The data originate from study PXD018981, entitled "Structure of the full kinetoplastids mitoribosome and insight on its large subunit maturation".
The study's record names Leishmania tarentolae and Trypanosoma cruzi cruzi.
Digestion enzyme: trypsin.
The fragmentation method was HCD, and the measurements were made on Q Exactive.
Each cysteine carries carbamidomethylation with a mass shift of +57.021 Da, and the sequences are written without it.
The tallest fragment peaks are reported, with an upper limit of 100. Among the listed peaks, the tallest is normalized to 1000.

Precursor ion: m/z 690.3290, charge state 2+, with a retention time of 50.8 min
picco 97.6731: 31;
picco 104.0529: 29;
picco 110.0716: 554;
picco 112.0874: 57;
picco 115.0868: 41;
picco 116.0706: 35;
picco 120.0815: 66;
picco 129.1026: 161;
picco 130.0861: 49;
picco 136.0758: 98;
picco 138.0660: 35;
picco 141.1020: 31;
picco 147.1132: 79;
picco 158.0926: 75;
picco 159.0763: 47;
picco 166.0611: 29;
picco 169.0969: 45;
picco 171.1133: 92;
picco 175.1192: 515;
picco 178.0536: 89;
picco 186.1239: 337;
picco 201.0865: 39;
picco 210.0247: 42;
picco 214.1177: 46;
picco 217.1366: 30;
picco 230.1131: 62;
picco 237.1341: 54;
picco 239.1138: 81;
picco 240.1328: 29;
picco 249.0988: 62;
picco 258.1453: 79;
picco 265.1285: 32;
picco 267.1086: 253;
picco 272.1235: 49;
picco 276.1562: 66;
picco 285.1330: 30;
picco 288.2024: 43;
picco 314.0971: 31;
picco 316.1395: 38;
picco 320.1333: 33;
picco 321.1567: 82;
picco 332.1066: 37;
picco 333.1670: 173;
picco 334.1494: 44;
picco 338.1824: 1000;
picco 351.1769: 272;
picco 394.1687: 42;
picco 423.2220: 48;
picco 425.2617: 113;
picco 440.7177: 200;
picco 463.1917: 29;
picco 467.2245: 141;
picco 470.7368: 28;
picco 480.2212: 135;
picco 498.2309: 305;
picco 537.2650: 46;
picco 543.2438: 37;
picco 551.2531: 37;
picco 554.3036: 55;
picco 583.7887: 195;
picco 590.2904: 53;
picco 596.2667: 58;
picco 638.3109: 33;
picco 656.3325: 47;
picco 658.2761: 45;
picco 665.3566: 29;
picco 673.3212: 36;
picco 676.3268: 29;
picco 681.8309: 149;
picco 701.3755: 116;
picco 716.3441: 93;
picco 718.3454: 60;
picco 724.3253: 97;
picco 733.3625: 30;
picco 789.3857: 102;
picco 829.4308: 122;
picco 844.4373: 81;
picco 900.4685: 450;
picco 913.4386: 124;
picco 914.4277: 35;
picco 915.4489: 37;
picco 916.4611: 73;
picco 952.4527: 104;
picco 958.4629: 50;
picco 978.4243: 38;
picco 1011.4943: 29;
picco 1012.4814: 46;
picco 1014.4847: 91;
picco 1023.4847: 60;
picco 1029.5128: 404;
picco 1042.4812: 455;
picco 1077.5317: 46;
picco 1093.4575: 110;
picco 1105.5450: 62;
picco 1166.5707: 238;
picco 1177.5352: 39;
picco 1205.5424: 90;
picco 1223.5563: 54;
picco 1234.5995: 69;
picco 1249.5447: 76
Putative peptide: LGVDDRQEEYR (confidence 0.99)
Formula: C57H90N18O22; Calculated mass: 1378.6477 Da; Precursor error: -3.1 ppm; Share of listed intensity explained: 36%; Backbone bonds with an ion: 8 of 10; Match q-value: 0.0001; Protein: Uncharacterized protein (LtaPh_1708400, A0A640KF08); Position in protein: 390-400; Taxon: Leishmania tarentolae; Order taken from the database: L1-G2, V3-D4
Peak annotations: 338.1824 -> y2, 175.1192 -> y1, 1042.4812 -> b9, 498.2309 -> y7^2+, 440.7177 -> y6^2+, 467.2245 -> y3, 913.4386 -> b8, 1093.4575 -> y8-17, 136.0758 -> imm. Y, 724.3253 -> y5, 171.1133 -> b2, 1014.4847 -> a9, 1205.5424 -> b10, 321.1567 -> y2-17, 1249.5447 -> y10-17, 158.0926 -> y1-17, 596.2667 -> y4, 112.0874 -> imm. R-17, 272.1235 -> int GVD, 656.3325 -> b6, 978.4243 -> y7-17
Another precursor seems to contribute: MLRDAEKNFEK (2+), giving 147.1132 -> y1, 276.1562 -> y2, 423.2220 -> y3, 537.2650 -> y4, 716.3441 -> b6, 844.4373 -> b7, 1105.5450 -> b9